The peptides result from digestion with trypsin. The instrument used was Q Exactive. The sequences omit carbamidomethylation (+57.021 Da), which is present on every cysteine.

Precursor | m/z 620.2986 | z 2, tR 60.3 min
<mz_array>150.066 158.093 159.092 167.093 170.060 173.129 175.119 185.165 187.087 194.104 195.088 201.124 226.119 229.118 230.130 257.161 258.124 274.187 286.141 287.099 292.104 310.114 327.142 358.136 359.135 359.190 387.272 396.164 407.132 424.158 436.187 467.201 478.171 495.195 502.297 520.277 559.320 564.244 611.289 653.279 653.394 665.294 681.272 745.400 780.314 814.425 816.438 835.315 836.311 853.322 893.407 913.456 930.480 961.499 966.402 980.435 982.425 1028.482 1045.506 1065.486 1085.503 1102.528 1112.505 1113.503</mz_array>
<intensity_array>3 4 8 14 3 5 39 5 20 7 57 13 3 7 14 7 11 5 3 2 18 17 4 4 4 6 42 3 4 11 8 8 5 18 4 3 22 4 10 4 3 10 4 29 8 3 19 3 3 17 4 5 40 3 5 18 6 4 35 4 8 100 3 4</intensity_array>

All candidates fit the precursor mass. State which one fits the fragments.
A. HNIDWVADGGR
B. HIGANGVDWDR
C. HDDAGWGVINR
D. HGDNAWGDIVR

D: HGDNAWGDIVR. Matched ions (b and y): 3 for A, 3 for B, 3 for C and 17 for D.

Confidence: confident
Identified fragments: 1102.53 y10; 195.09 b2; 387.27 y3; 930.48 y8; 175.12 y1; 1045.51 y9; 745.40 y6; 559.32 y5; 816.44 y7; 495.20 b5; 292.10 b3-H2O; 853.32 b8; 310.11 b3; 230.13 int. AW-CO; 167.09 a2; 201.12 int. DI-CO; 424.16 b4; 258.12 int. AW; 611.29 precursor-H2O++; 159.09 imm. W; 1085.50 y10-NH3; 467.20 a5; 229.12 int. DI; 257.16 y2-NH3; 966.40 b9; 478.17 b5-NH3; 274.19 y2; 913.46 y8-NH3; 407.13 b4-NH3; 681.27 b6; 359.14 int. WGD; 653.28 a6; 358.14 int. GDNA; 158.09 y1-NH3; 1028.48 y9-NH3; 502.30 y4; 396.16 a4; 835.32 b8-H2O; 286.14 int. GDI; 287.10 int. GDN